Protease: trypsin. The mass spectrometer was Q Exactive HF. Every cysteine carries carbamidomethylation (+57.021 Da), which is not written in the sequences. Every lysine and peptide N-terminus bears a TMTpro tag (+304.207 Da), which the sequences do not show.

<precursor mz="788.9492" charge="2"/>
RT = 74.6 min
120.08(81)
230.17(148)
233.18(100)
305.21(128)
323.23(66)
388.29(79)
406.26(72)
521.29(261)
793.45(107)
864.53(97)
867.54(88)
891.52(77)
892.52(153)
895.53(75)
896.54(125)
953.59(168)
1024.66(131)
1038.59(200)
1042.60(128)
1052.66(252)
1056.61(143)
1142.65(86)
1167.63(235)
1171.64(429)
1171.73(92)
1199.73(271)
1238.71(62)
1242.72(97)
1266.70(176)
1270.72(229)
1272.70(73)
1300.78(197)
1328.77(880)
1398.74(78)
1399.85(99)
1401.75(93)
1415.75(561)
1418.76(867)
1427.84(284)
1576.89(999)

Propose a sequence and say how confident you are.
1. TDKVFEVM (prob. 0.99)

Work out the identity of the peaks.
1056.61 is y6, 1171.64 is y7, 406.26 is b1, 521.29 is b2, 953.59 is b3, 1052.66 is b4, 1199.73 is b5, 1328.77 is b6, 1427.84 is b7, 1038.59 is y6-H2O, 1024.66 is a4, 1171.73 is a5, 1300.78 is a6, 1399.85 is a7, 1576.89 is precursor, 120.08 is imm. F, 305.21 is intact tag

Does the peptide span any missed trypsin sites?
It contains 1, located after K3.

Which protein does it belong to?
Protein-L-isoaspartate(D-aspartate) O-methyltransferase (Pcmt1, P22062), residues 25 to 32.